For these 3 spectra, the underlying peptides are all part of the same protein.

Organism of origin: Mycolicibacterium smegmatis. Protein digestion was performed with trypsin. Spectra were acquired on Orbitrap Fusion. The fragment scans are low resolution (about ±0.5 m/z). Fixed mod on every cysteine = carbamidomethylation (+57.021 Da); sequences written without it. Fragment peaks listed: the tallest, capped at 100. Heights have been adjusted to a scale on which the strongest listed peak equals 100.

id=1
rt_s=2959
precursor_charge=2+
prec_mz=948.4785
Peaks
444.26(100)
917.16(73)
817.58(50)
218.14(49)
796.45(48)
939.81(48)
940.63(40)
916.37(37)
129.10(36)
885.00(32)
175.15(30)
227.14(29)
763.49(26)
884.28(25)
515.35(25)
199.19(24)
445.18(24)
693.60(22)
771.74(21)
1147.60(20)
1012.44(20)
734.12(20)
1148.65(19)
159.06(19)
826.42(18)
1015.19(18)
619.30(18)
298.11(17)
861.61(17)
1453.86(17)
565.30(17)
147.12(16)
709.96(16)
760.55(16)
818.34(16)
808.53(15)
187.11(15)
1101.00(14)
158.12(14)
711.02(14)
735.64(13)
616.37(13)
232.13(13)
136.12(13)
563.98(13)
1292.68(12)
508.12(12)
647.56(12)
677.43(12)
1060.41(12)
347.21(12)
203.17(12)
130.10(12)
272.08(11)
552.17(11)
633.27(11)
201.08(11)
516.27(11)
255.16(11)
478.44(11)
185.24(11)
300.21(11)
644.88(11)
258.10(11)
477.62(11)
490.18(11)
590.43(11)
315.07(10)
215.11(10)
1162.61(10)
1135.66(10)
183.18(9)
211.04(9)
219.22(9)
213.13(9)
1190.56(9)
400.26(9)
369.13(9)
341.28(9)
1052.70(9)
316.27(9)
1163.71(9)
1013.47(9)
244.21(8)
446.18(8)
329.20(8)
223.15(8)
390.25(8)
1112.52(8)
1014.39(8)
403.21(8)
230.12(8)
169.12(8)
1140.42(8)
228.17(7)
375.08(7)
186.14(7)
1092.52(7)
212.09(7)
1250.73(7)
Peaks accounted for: 129.10: y1-H2O, 147.12: y1, 218.14: y2, 329.20: y3-H2O, 347.21: y3, 444.26: y4, 445.18: y4 13C, 515.35: y5, 616.37: b5-NH3, 633.27: b5, 817.58: y15++, 939.81: parent-H2O++, 1147.60: b10, 1162.61: y11, 1163.71: y11 13C
Peptide: FDDRVTGKLDSFAPEAK
How sure: very strong, 99%
Next best: -

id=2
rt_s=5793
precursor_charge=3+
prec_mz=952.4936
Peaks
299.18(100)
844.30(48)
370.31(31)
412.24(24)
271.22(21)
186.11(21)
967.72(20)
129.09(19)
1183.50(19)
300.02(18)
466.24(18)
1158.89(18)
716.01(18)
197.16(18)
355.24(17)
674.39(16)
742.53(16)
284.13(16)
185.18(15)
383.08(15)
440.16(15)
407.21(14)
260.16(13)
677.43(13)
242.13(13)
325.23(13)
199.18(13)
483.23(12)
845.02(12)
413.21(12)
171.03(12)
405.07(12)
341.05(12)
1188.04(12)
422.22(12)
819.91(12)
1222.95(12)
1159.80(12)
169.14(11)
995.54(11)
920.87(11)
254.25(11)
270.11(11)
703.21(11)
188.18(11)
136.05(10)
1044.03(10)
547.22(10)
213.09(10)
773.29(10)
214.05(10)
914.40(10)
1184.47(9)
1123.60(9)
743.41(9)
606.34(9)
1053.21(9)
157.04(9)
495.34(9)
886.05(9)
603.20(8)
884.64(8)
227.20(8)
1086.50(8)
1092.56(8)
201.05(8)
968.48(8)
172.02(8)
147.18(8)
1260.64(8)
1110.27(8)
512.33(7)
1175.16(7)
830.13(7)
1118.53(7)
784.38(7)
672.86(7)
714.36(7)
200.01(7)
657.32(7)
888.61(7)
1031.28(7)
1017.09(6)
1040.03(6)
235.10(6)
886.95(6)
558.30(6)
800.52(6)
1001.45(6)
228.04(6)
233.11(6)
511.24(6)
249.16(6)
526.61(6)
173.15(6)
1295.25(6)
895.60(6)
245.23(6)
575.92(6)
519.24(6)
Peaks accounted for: 129.09: y1-H2O, 136.05: Imm-Y, 147.18: y1, 171.03: b2, 242.13: y2-H2O or b5++, 260.16: y2, 299.18: b3, 407.21: y3, 412.24: b4, 466.24: b5-NH3, 483.23: b5, 512.33: a6, 606.34: y5, 677.43: y6, 886.05: y16++, 967.72: y17++, 1017.09: y18++, 1110.27: y20++, 1158.89: y21++
Peptide: LGQIAGPDAVYVAGVGQHQMWAAQFIK
How sure: very strong, 99%
Next best: -

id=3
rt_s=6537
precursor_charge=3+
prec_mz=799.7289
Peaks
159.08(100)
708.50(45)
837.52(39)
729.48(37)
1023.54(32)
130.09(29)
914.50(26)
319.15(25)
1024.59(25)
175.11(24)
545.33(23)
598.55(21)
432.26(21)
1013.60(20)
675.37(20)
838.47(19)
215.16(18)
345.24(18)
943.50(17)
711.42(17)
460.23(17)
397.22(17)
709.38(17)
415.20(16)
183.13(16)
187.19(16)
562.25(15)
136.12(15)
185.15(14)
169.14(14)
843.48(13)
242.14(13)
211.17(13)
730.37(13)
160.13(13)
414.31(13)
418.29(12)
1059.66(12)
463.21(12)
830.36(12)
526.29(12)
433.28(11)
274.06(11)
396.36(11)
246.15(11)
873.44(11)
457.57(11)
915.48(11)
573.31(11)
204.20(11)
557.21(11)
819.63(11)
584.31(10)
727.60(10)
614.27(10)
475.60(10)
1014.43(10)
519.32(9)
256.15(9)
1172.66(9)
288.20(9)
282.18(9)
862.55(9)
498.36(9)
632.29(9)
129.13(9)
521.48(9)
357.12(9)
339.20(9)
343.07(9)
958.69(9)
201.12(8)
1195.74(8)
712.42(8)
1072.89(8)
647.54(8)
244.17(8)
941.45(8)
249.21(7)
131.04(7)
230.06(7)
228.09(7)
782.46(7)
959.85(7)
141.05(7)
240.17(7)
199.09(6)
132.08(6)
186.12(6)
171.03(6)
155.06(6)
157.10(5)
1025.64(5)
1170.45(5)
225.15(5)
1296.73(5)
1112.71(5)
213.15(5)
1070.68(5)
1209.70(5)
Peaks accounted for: 136.12: Imm-Y, 141.05: b2-H2O, 157.10: y1-H2O, 175.11: y1, 242.14: b3-H2O, 288.20: y2, 345.24: y3, 415.20: y4-NH3 or b5-NH3, 432.26: y4 or b5, 545.33: y5, 614.27: b7-H2O, 632.29: b7, 708.50: y6, 709.38: y6 13C, 837.52: y7, 838.47: y7 13C, 873.44: b9, 1023.54: y8, 1024.59: y8 13C, 1209.70: y9, 1296.73: y10
Peptide: TGTTAEALQLDSWWEYLSGIR
How sure: very strong, 99%
Next best: -

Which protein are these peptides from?
Acetolactate synthase (ilvB, I7FZV4).

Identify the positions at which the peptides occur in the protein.
FDDRVTGKLDSFAPEAK (314-330), TGTTAEALQLDSWWEYLSGIR (369-389), LGQIAGPDAVYVAGVGQHQMWAAQFIK (413-439).

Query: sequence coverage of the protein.
11% coverage, from 65 of 618 residues.